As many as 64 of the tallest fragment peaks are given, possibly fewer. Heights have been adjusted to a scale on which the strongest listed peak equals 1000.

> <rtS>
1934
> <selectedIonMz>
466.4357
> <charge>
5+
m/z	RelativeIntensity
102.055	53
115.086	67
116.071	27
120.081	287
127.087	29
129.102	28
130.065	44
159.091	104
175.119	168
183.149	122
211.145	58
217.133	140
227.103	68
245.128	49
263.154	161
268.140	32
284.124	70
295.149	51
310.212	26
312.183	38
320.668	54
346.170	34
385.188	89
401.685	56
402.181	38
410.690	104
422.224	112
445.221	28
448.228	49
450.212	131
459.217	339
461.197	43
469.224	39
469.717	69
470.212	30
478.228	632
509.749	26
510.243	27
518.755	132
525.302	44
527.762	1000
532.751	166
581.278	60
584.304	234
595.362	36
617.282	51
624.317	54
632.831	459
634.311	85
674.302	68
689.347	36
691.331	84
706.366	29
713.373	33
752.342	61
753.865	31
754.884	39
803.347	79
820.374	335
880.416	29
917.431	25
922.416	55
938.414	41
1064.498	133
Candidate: QRYWGEPFPIVWEDGRHR
Posterior probability: 99%
PTMs: none
Theoretical neutral mass: 2327.1348 Da
Error: +3.1 ppm
Matched intensity: 90%
Bonds covered: 13 of 17
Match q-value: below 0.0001
Source protein: Leucine--tRNA ligase (leuS, B2UM29)
Residues: 458-475
Taxon: Akkermansia muciniphila
Order not shown by the fragments: Q1-Y3, G15-H17
Ions assigned: 102.055 -> imm E; 120.081 -> imm F; 159.091 -> imm W; 175.119 -> y1; 183.149 -> internal PI-CO; 211.145 -> internal PI; 217.133 -> internal PF-CO; 227.103 -> internal EP; 245.128 -> internal PF; 263.154 -> y4²⁺; 268.140 -> b2-NH3; 284.124 -> internal GEP; 295.149 -> y2-NH3; 310.212 -> internal PIV; 320.668 -> y5²⁺; 346.170 -> b5²⁺; 385.188 -> y6²⁺; 401.685 -> b6-H2O²⁺; 402.181 -> b6-NH3²⁺; 410.690 -> b6²⁺; 422.224 -> y10³⁺; 448.228 -> b3; 450.212 -> b7-H2O²⁺; 459.217 -> b7²⁺; 469.224 -> y7-H2O²⁺; 469.717 -> y7-NH3²⁺; 478.228 -> y7²⁺; 518.755 -> y8-H2O²⁺; 525.302 -> y4; 527.762 -> y8²⁺; 532.751 -> b8²⁺; 581.278 -> b9²⁺; 584.304 -> y9²⁺; 617.282 -> b4-NH3; 624.317 -> y10-NH3²⁺; 632.831 -> y10²⁺; 634.311 -> b4; 674.302 -> b5-NH3; 691.331 -> b5; 706.366 -> y11²⁺; 752.342 -> y6-NH3; 803.347 -> b6-NH3; 820.374 -> b6; 917.431 -> b7; 1064.498 -> b8

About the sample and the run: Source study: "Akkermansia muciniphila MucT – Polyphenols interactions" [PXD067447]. Species: Akkermansia muciniphila ATCC BAA-835. Sample details: strain: MucT (ATCC BAA-835); material: cells; medium: basal medium; treatment: vehicle control; time: 21 h. Digested with trypsin. How were the spectra acquired? On Orbitrap Exploris 480, using HCD.